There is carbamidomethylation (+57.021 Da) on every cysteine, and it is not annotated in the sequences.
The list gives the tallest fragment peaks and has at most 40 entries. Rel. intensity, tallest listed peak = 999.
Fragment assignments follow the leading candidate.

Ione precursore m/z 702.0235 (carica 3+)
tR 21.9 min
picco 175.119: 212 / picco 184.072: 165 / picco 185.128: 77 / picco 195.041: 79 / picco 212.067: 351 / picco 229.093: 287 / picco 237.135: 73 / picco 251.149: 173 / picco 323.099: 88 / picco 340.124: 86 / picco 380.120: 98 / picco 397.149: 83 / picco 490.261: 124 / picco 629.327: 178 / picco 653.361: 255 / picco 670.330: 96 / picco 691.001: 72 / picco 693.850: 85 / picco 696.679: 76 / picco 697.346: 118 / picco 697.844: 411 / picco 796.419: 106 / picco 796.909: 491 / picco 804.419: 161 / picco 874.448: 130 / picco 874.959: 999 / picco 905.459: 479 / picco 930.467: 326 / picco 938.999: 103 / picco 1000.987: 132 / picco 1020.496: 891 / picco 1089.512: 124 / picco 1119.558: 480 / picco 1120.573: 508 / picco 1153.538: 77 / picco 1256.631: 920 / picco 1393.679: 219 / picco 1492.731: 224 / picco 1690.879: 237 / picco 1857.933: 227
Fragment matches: 175.119 is y1, 490.261 is y4, 804.419 is y7, 905.459 is y8, 1020.496 is y9, 1119.558 is y10, 1256.631 is y11, 1393.679 is y12, 697.346 is y12 2+, 1492.731 is y13, 796.419 is y14 2+, 1690.879 is y15, 874.448 is y16 2+, 229.093 is b2, 1857.933 is y17-H2O, 212.067 is b2-NH3, 340.124 is b3-NH3, 397.149 is b4-NH3, 237.135 is VH internal
Putative peptide: NNQGVVVHHVDTTNVESVR
Posterior probability: 0.99
Modifications: none
Formula: C87H142N30O31
Explained intensity: 54%
Bond coverage: 13 of 18
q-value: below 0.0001
Organism: Sordaria macrospora
Order taken from the database: T13-V15, E16-V18

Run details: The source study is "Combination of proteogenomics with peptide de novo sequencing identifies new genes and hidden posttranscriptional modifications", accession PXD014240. This one is from Sordaria macrospora. Sample conditions: strain: R19027 (wild type); genotype: wild type; genome: PRJNA391581; material: mycelium; time: 7 days; medium: BMM liquid medium; method: trypsin digestion, pH 8. Digestion enzyme: trypsin.